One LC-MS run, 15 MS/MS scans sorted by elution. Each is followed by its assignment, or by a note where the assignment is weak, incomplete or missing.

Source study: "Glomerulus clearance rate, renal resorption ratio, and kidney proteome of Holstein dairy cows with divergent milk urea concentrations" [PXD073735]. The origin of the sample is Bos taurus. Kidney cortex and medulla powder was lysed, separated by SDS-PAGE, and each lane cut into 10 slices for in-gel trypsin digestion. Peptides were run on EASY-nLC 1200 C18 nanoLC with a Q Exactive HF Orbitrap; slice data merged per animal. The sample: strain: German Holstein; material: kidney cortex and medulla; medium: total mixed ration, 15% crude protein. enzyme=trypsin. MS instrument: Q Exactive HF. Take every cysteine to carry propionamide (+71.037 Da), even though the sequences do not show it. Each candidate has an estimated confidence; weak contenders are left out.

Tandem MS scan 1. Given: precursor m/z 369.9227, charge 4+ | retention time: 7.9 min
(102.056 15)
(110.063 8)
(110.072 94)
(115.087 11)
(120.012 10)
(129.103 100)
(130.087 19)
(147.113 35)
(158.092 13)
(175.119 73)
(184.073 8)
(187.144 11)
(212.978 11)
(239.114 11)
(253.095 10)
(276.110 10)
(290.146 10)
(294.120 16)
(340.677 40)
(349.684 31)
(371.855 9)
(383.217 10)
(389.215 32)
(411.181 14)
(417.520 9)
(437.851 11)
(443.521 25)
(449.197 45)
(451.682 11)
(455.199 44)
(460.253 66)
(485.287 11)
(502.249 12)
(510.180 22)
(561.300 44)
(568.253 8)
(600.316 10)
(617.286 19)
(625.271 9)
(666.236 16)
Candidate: TEDEKEKDPEEK [0.90]
PTMs: none
Share of listed intensity explained: 21%
Annotation:
y1	147.113
y4	502.249
y5	617.286
y1-H2O	129.103
y1-NH3	130.087
imm E	102.056

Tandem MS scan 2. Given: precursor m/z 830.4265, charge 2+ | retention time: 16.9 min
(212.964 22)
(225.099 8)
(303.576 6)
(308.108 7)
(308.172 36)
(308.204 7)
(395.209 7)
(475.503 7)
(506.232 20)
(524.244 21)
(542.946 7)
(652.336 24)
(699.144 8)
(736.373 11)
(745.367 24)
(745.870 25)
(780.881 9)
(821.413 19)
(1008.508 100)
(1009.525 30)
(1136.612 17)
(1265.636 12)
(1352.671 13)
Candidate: VAHSEKPGSTSAVSFR [0.90]
PTMs: none
Share of listed intensity explained: 79%
Annotation:
y10	1008.508
y11	1136.612
y12	1265.636
y13	1352.671
y14^2	745.367
y15^2	780.881
b3	308.172
b4	395.209
b5	524.244
b6	652.336
y14-H2O^2	736.373
b5-H2O	506.232
p-H2O^2	821.413
internal HS	225.099
y14^2 M+1	745.870

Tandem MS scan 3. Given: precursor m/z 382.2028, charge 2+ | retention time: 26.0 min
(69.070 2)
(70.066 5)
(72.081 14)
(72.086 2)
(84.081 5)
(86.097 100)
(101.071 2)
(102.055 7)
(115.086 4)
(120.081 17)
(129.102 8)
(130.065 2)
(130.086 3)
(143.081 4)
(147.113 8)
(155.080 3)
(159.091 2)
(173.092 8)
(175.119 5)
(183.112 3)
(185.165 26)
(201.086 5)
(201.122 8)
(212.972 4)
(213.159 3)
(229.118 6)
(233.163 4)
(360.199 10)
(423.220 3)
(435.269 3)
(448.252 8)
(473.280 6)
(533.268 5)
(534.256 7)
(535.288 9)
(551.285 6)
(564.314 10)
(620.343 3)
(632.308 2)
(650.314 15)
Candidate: IDSPGFK [0.98]
PTMs: none
Share of listed intensity explained: 57%
Annotation:
y1	147.113
y4	448.252
y5	535.288
y6	650.314
b2	229.118
y1-H2O	129.102
y1-NH3	130.086
y6-H2O	632.308
a2	201.122
internal PG	155.080
imm P	70.066
imm K-NH3	84.081
imm L/I	86.097
imm F	120.081

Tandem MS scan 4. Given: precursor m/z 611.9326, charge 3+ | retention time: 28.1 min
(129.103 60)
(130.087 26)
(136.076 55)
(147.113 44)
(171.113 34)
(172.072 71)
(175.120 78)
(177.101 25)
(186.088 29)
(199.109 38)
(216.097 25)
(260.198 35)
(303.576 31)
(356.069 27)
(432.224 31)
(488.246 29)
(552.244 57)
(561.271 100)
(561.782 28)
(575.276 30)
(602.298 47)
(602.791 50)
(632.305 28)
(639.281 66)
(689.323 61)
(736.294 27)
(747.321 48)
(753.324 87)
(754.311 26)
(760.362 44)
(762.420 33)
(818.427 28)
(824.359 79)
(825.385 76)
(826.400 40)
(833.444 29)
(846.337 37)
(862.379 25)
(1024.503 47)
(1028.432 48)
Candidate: GNAGQTNYGFANSTM(ox)ER [0.90]
PTMs: oxidation on M15
Share of listed intensity explained: 43%
Annotation:
y1	175.120
y4	552.244
y5	639.281
y6	753.324
y7	824.359
y9	1028.432
b2	172.072
y4-CH4SO	488.246
y5-CH4SO	575.276
y6-CH4SO	689.323
y6-NH3	736.294
y7-CH4SO	760.362
b9-NH3	846.337
imm Y	136.076

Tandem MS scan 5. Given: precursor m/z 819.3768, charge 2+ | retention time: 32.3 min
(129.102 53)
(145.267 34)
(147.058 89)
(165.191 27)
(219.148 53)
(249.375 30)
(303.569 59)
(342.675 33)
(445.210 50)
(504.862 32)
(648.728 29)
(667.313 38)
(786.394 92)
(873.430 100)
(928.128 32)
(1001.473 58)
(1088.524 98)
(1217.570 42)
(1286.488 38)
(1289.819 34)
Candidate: VFCESGASPEEVANK [0.90]
PTMs: only the fixed ones
Share of listed intensity explained: 49%
Annotation:
y7	786.394
y8	873.430
y10	1001.473
y11	1088.524
y12	1217.570
y1-H2O	129.102
a2	219.148

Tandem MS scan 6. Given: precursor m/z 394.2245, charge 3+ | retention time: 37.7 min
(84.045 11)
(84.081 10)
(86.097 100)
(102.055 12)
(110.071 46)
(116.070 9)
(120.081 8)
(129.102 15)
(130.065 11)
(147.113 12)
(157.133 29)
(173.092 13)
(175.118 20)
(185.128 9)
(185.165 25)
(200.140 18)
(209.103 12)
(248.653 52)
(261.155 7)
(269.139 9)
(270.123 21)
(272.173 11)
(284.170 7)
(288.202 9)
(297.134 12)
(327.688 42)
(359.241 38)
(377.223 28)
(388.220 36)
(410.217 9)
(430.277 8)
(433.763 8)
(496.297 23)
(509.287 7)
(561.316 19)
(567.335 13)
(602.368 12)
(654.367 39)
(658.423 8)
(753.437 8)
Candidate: QWLVSAHAIR [0.99]
PTMs: none
Share of listed intensity explained: 71%
Annotation:
y1	175.118
y2	288.202
y3	359.241
y4	496.297
y4^2	248.653
y5	567.335
y5^2	284.170
y6	654.367
y6^2	327.688
y7	753.437
y7^2	377.223
y8^2	433.763
b2-H2O	297.134
b3-H2O	410.217
b4-H2O	509.287
p-H2O^3	388.220
internal AI-CO	157.133
internal AI	185.128
internal AH	209.103
imm Q-NH3	84.045
imm L/I	86.097
imm H	110.071

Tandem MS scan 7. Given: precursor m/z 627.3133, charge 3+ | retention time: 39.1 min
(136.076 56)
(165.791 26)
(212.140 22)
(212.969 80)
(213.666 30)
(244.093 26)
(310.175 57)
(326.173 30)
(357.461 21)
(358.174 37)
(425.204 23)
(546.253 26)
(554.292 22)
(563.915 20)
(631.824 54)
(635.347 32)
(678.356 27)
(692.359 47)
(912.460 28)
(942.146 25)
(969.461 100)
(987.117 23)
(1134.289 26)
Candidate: VKQDM(ox)PPVGGYGPIDYK [0.99]
PTMs: oxidation on M5
Share of listed intensity explained: 57%
Annotation:
y2	310.175
y3	425.204
y5	635.347
y6	692.359
y8	912.460
y9	969.461
y12^2	631.824
b6^2	358.174
b5-CH4SO	554.292
internal QD	244.093
imm Y	136.076

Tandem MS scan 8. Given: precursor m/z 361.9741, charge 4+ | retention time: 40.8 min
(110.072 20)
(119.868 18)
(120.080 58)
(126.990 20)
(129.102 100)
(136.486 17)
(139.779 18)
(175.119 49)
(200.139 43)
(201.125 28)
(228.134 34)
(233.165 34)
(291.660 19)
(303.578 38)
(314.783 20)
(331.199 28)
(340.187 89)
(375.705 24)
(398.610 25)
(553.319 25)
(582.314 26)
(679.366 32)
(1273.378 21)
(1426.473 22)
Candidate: LNILKLAPGGHVGR [0.90]
PTMs: none
Share of listed intensity explained: 45%
Annotation:
y1	175.119
y6	582.314
y6^2	291.660
y7	679.366
y7^2	340.187
y8^2	375.705
y10^3	331.199
b2	228.134
a2	200.139
imm H	110.072

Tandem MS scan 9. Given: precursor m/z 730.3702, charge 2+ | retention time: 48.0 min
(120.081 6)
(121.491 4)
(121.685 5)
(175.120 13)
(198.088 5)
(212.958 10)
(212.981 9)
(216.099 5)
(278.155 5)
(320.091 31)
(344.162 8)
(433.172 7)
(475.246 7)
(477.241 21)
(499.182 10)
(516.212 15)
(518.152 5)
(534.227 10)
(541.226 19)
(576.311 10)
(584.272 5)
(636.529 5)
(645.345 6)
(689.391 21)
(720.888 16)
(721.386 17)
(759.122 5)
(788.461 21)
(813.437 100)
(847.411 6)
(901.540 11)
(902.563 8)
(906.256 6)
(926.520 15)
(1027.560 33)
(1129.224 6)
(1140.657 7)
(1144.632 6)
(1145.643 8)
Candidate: GDM(ox)ITLPAGIYHR [0.99]
PTMs: oxidation on M3
Share of listed intensity explained: 48%
Annotation:
y1	175.120
y3	475.246
y5	645.345
y7	813.437
y8	926.520
y9	1027.560
y10	1140.657
b3	320.091
b4	433.172
b5	534.227
b5-H2O	516.212

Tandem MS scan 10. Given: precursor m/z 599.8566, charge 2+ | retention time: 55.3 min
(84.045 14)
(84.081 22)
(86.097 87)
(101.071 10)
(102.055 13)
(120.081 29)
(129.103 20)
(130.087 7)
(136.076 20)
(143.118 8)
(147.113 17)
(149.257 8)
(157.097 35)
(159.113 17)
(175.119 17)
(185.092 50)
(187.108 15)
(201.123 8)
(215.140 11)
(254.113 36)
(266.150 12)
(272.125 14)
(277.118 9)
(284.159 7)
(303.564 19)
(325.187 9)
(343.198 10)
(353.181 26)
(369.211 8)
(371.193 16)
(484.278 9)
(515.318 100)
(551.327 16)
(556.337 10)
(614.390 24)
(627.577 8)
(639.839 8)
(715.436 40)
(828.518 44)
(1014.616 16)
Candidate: SPSVLTVPGLTK [0.99]
PTMs: none
Share of listed intensity explained: 78%
Annotation:
y1	147.113
y5	515.318
y6	614.390
y7	715.436
y8	828.518
y10	1014.616
y11^2	556.337
b2	185.092
b3	272.125
b4	371.193
b5	484.278
y1-H2O	129.103
y1-NH3	130.087
b3-H2O	254.113
b4-H2O	353.181
a2	157.097
a4	343.198
internal SV-CO	159.113
internal SV	187.108
internal TV	201.123
internal LT	215.140
internal PSV-H2O	266.150
internal PSV	284.159
internal PGLT	369.211
imm K-NH3	84.081
imm L/I	86.097

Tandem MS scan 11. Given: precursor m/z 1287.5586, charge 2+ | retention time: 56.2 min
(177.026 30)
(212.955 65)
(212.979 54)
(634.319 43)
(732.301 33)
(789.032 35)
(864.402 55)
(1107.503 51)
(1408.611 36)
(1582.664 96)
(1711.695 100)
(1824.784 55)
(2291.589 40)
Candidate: WSGFSGGAIECETAENTEECIAK [0.90]
PTMs: only the fixed ones
Share of listed intensity explained: 68%
Annotation:
y5	634.319
y7	864.402
y9	1107.503
y12	1408.611
y13	1582.664
y14	1711.695
y15	1824.784
b8-H2O	732.301

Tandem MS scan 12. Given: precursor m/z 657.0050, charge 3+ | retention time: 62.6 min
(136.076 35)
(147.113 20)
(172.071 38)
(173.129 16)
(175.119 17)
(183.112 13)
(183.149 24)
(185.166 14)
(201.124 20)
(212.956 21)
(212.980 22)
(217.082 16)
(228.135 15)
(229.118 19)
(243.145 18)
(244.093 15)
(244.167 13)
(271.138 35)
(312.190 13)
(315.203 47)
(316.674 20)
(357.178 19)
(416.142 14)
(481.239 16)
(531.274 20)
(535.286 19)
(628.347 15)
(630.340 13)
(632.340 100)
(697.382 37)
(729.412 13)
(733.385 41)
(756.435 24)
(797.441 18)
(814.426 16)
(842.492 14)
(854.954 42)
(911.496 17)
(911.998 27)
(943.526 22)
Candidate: GNVLNLDGAGDPLTPGYPAK [0.90]
PTMs: none
Share of listed intensity explained: 55%
Annotation:
y1	147.113
y3	315.203
y5	535.286
y6	632.340
y6^2	316.674
y7	733.385
y9	943.526
b2	172.071
b3	271.138
y2-NH3	201.124
b5-NH3	481.239
a3	243.145
internal LN	228.135
internal LD	229.118
internal DGA	244.093
internal PLT	312.190
internal LDGA	357.178
imm Y	136.076

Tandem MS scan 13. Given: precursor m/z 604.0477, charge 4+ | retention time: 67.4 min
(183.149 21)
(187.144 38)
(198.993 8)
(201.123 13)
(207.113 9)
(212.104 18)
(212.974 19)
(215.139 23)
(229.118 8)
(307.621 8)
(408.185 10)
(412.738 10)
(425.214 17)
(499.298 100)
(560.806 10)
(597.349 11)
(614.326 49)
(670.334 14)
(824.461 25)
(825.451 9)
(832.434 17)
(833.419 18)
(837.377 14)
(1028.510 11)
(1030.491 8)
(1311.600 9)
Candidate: TLFNQWM(ox)NNPNVNPIDPNLR [0.60]; or something else [0.40]
Annotation:
y4	499.298
y5	614.326
y7	824.461
y7^2	412.738
b2	215.139
a2	187.144
internal ID-CO	201.123
internal NP	212.104
internal ID	229.118
internal NPNV	425.214

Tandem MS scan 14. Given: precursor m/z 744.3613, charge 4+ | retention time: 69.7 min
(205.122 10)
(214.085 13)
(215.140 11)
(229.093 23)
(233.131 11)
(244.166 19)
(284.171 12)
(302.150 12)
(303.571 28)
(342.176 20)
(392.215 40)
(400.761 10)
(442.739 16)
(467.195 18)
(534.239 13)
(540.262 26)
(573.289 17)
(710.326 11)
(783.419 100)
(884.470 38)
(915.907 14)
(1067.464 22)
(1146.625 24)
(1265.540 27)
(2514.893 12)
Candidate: ATFM(ox)VGSYGPRPEEYEFLTPIEEAPK [0.90]
PTMs: oxidation on M4
Share of listed intensity explained: 59%
Annotation:
y2	244.166
y5	573.289
y7	783.419
y7^2	392.215
y8	884.470
y8^2	442.739
b4	467.195
b7	710.326
b16^2	915.907
b3-H2O	302.150
internal LT	215.140
internal PIEEA	540.262

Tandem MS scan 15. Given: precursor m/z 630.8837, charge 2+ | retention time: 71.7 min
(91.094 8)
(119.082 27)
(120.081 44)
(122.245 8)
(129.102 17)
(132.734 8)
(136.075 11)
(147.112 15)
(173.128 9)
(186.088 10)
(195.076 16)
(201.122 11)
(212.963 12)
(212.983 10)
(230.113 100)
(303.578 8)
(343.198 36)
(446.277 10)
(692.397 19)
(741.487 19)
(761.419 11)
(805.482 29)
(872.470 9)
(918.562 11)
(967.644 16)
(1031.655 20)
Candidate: TQLLLTM(ox)LLAK [0.99]
PTMs: oxidation on M7
Share of listed intensity explained: 56%
Annotation:
y1	147.112
y6	692.397
y7	805.482
y8	918.562
y9	1031.655
b2	230.113
b3	343.198
y1-H2O	129.102
y2-NH3	201.122
y7-CH4SO	741.487